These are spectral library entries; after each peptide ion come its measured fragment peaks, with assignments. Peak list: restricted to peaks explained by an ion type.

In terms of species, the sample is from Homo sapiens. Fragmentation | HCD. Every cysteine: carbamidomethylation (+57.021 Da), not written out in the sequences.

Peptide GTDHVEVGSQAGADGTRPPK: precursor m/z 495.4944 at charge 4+
- 101.0714 54 "immonium Q"
- 110.0715 55 "immonium H"
- 129.0660 41 "int. AG"
- 129.1022 21 "y1-H2O"
- 130.0863 18 "y1-NH3"
- 145.0606 15 "int. GS"
- 147.1129 15 "y1"
- 216.0977 16 "int. SQ"
- 244.1650 33 "y2"
- 315.1771 15 "int. GTR"
- 328.1974 27 "y6²⁺"
- 341.2180 42 "y3"
- 383.1670 18 "a4"
- 385.7105 26 "y7²⁺"
- 411.1614 26 "b4"
- 421.2294 20 "y8²⁺"
- 449.7401 63 "y9²⁺"
- 482.2367 19 "a5"
- 485.2588 45 "y10²⁺"
- 497.3178 15 "y4"
- 510.2296 43 "b5"
- 540.7758 33 "y11-NH3²⁺"
- 598.3656 16 "y5"
- 611.2803 14 "a6"
- 639.2728 80 "b6"
- 655.3881 100 "y6"
- 738.3408 36 "b7"
- 770.4164 79 "y7"
- 795.3616 30 "b8"
- 864.3815 15 "b9-H2O"
- 898.4742 37 "y9"
- 969.5132 14 "y10"
Posterior probability: 0.99

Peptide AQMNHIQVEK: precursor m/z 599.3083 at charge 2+
- 110.0715 9 "immonium H"
- 129.1026 58 "y1-H2O"
- 130.0869 39 "y1-NH3"
- 147.1131 56 "y1"
- 183.0769 46 "b2-NH3"
- 200.1034 100 "b2"
- 200.1400 4 "int. QV-CO"
- 228.1344 5 "int. QV"
- 242.1515 5 "int. IQ"
- 251.1518 5 "int. HI"
- 252.1105 7 "int. NH"
- 258.1446 50 "y2-H2O"
- 276.1555 31 "y2"
- 331.1441 10 "b3"
- 365.1911 5 "int. NHI"
- 375.2270 33 "y3"
- 377.2162 8 "y6²⁺"
- 383.1507 7 "int. MNH"
- 412.2010 5 "b7²⁺"
- 485.2728 8 "y4-H2O"
- 486.2595 24 "y4-NH3"
- 491.2453 8 "y8-NH3²⁺"
- 496.2319 7 "int. MNHI"
- 499.7591 27 "y8²⁺"
- 503.2833 33 "y4"
- 554.7810 29 "y9-H2O²⁺"
- 555.2757 26 "y9-NH3²⁺"
- 590.7922 20 "p-NH3²⁺"
- 616.3664 23 "y5"
- 678.3098 6 "b6-NH3"
- 695.3276 34 "b6"
- 753.4274 30 "y6"
- 823.3893 36 "b7"
- 850.4341 9 "y7-NH3"
- 867.4766 54 "y7"
- 905.4315 7 "b8-NH3"
- 922.4524 26 "b8"
- 998.5115 92 "y8"
- 1051.4976 26 "b9"
Posterior probability: 0.99